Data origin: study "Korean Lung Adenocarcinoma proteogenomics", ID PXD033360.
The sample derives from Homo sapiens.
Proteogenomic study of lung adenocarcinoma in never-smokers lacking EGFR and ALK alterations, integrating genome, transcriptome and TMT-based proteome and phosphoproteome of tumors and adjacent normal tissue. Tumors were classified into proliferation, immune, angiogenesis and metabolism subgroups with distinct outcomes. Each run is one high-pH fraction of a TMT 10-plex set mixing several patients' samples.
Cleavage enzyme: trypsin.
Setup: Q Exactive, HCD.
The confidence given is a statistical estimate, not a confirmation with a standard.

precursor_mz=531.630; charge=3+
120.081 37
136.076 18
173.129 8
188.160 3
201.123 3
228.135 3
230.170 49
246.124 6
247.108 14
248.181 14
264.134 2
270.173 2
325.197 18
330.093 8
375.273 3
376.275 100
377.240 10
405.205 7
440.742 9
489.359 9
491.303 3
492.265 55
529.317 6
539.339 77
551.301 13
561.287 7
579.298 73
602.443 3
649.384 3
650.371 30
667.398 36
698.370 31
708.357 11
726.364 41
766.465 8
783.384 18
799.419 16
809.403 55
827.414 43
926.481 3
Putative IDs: {"[TMT6plex]-FDSFTVQYK[TMT6plex]": 0.99}
Elemental formula: C70[13C]8H115N13[15N]2O20
Bonds covered: 8 of 8
Protein's organism: Homo sapiens
Observed mass: 1591.868 Da
Residues whose order the peaks leave open: none
Ions assigned: 376.28 y1, 539.34 y2, 270.17 y2^2, 667.40 y3, 766.47 y4, 377.24 b1, 492.27 b2, 579.30 b3, 726.36 b4, 827.41 b5, 926.48 b6, 649.38 y3-18, 650.37 y3-17, 561.29 b3-18, 708.36 b4-18, 809.40 b5-18, 698.37 a4, 799.42 a5, 173.13 internal TV-28, 201.12 internal TV, 228.14 internal VQ, 120.08 imm(F), 136.08 imm(Y), 230.17 cleaved tag